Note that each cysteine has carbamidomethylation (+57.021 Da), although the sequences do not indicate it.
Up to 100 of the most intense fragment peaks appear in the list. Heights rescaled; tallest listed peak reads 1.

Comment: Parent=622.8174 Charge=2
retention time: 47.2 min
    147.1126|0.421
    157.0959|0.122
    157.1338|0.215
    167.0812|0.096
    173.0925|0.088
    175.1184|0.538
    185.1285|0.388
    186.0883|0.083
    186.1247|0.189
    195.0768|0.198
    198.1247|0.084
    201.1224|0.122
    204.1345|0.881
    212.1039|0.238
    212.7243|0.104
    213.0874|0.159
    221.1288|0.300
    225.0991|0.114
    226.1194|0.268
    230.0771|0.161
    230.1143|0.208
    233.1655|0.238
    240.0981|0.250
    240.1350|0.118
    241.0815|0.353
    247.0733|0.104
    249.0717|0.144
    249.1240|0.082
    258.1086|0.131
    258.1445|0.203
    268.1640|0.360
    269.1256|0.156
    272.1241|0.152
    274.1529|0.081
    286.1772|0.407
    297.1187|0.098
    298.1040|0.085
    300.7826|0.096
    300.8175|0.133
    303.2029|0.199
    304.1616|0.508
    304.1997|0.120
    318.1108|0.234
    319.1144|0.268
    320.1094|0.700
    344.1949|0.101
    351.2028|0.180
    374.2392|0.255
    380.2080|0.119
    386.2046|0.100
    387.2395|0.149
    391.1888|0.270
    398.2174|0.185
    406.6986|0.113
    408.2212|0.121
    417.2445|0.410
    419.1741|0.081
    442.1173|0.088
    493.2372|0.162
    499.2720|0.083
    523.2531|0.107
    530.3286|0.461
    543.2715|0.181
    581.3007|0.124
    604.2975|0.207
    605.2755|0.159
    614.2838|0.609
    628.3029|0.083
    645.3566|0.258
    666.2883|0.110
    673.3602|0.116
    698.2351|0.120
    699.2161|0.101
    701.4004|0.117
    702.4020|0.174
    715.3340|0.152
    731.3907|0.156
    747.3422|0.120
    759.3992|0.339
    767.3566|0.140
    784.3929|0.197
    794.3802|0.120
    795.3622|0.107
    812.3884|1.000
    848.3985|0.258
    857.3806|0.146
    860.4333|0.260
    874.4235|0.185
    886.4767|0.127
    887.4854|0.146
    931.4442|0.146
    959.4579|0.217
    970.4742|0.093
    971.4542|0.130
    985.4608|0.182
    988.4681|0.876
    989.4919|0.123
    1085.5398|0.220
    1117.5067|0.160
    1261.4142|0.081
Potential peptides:
- LATFPSTENHK (confidence 99%)
Modified residues: none
Calculated monoisotopic mass: 1243.6197 Da
Error: +0.4 ppm
Share of listed intensity explained: 18%
Bond coverage: 7 of 10
Ion assignments: 147.1126 y1, 157.1338 a2, 185.1285 b2, 268.1640 b3-H2O, 286.1772 b3, 398.2174 y3, 406.6986 y7++, 628.3029 y5, 715.3340 y6, 794.3802 y7-H2O, 795.3622 y7-NH3, 812.3884 y7, 959.4579 y8
Likely interfering peptide: QEGGDNDLIER, 2+, precursor 623.29. Ions: 175.1184 y1, 258.1086 b2, 304.1616 y2, 417.2445 y3, 530.3286 y4, 645.3566 y5, 759.3992 y6, 874.4235 y7, 931.4442 y8, 988.4681 y9, 1117.5067 y10

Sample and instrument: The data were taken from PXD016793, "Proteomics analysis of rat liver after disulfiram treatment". Species of origin: Rattus norvegicus. Experimental condition: strain: Sprague-Dawley; material: liver; treatment: none (standard diet alone); dose: 0 mg/kg body weight; medium: standard diet; time: 12 weeks. Protein cleavage by trypsin. Spectra were acquired by HCD fragmentation; the instrument was Q Exactive.